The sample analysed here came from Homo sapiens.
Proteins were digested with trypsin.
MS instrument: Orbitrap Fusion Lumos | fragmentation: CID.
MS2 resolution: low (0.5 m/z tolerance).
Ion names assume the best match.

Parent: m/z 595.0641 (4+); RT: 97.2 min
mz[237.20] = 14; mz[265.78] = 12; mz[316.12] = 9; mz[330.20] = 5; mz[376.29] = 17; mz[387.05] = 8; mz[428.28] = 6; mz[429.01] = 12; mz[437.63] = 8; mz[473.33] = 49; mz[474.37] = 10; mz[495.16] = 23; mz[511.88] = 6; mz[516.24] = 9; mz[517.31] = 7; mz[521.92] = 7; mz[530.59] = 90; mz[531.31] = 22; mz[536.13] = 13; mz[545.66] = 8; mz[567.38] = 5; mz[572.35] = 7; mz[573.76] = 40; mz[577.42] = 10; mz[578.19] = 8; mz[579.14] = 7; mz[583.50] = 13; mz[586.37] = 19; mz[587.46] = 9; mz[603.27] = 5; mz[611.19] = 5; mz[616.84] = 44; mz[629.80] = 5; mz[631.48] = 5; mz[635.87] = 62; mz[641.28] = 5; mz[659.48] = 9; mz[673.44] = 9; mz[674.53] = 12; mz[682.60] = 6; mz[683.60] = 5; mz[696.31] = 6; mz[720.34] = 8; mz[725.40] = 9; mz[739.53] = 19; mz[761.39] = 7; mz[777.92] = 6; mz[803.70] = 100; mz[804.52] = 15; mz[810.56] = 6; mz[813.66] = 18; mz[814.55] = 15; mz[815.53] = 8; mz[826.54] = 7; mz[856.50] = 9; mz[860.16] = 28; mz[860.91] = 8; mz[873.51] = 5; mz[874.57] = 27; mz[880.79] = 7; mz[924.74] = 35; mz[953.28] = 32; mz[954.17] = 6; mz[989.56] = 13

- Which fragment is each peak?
  803.70,b11++
530.59,y3
473.33,y2
924.74,b13++
953.28,b14++
860.16,b12++
739.53,b10++
376.29,y1
237.20,y2++
265.78,y3++
474.37,y2 13C
725.40,y10++
659.48,y4
330.20,y4++

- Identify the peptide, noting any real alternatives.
  [+229.1629]-DC[+57.0215]PDNPHIWLQLEGPK[+229.1629], probability 99%

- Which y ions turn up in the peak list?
  y1, y2, y3, y4 and y10.

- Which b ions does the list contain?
  b10, b11, b12, b13 and b14.

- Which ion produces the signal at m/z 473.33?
  m/z 473.33 is y2: the last 2 residues (PK), charge 1+.